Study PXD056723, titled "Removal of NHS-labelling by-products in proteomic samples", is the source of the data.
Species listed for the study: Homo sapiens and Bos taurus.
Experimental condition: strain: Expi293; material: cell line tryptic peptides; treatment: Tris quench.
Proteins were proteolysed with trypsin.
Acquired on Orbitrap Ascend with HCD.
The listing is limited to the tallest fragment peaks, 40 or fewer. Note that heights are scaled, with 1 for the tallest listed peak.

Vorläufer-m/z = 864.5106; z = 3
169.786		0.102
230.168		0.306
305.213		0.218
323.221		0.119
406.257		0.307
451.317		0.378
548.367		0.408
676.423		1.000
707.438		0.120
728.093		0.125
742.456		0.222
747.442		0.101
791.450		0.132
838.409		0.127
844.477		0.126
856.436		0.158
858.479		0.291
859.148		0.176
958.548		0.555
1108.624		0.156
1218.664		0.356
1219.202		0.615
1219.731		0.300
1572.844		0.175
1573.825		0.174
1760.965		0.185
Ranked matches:
1. (tmtpro)-TPTLYLDFK(tmtpro)LDPGAK(tmtpro), 90%
Formula: C103[13C]21H198N20[15N]6O32
Error: -3.6 ppm
Share of listed intensity explained: 43%
Cleavages seen: 5 of 14
Source protein: Pirin (PIR, O00625)
Position in protein: 167-181
Observed mass: 2590.510 Da
Peak labels: 451.317 (y1), 676.423 (y4), 791.450 (y5), 742.456 (y8++), 406.257 (b1), 1108.624 (b7), 958.548 (b11++), 305.213 (whole tag)